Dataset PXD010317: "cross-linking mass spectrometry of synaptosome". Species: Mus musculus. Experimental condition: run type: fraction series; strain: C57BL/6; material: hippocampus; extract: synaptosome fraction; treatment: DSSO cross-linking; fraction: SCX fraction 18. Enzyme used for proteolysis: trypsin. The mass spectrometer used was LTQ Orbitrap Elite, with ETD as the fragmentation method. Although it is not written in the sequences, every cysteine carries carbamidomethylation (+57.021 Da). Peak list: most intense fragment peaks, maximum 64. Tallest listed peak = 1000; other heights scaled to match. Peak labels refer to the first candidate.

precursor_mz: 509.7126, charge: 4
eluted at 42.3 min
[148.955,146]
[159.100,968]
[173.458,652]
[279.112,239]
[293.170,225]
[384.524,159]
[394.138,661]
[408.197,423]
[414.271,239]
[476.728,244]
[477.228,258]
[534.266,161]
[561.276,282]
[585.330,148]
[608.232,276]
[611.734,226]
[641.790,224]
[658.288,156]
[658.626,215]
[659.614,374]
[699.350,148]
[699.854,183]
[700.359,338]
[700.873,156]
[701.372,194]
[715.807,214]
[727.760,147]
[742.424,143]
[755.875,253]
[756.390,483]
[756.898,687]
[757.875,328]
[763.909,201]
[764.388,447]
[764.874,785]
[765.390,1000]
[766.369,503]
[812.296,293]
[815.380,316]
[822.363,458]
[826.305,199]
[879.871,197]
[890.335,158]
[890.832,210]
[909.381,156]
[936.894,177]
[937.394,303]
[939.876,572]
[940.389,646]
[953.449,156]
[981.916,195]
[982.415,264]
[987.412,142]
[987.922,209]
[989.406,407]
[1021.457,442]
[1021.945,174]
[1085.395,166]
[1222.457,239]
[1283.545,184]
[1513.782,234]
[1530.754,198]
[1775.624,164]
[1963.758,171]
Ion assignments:
mz,ion
159.100,z1
279.112,c3
293.170,z5^2
394.138,c4
408.197,z7^2
414.271,z3
476.728,z8^2
477.228,z8^2+i
585.330,z5
608.232,c6
611.734,c11^2
641.790,z11^2
700.359,z6
701.372,z6+1
812.296,c15^2
815.380,z7
822.363,z14^2
826.305,c8
879.871,z15^2
890.335,c16^2
890.832,c16^2+i
936.894,z17^2
937.394,z17^2+i
939.876,c17^2
953.449,z8+1
1085.395,c10
1222.457,c11
Candidate peptides: {"M[Oxidation]GGDDVM[Oxidation]ACVHDDNGRVR": 0.99}
Mods: oxidation on M1 and oxidation on M7; Elemental formula: C77H126N28O31S3; Calculated monoisotopic mass: 2034.8306 Da; Mass error: -4.6 ppm; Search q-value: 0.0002; Protein match: DOMON domain-containing protein FRRS1L (Frrs1l, B1AXV0); Organism: Mus musculus; Observed mass: 2034.821 Da; Residues the ladder does not order: D5-V6, C9-V10, N14-G15